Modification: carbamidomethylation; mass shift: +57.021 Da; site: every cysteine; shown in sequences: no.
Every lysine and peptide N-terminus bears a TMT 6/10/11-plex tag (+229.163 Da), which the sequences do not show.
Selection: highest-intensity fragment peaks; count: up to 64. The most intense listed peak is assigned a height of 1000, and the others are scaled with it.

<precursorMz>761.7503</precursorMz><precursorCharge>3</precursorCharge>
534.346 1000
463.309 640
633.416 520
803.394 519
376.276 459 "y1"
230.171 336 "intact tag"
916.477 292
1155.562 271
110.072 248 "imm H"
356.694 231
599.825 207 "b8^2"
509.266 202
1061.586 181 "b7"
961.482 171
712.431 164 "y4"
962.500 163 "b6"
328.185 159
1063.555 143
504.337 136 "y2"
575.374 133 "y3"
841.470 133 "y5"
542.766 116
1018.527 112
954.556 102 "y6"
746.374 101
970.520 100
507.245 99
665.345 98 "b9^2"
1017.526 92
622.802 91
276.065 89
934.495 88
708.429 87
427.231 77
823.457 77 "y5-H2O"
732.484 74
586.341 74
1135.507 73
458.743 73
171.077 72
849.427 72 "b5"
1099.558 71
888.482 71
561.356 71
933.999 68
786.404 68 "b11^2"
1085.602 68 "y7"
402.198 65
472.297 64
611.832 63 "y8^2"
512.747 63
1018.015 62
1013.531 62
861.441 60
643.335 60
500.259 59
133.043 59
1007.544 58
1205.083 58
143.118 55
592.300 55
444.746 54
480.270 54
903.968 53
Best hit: VYNENLVHMIEHAQK
Match probability: 99%
Calculated mass: 2282.2247 Da | Cleavages seen: 10 of 14 | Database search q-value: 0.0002 | Residues the ladder does not order: V1-N5

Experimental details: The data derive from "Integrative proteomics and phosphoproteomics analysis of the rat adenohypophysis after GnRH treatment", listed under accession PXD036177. The sample comes from Rattus norvegicus. Sample details: material: adenohypophysis; multiplexed conditions: negative control and GnRH (gonadorelin) treated. Digestion enzyme: trypsin. These are HCD spectra acquired on Q Exactive HF.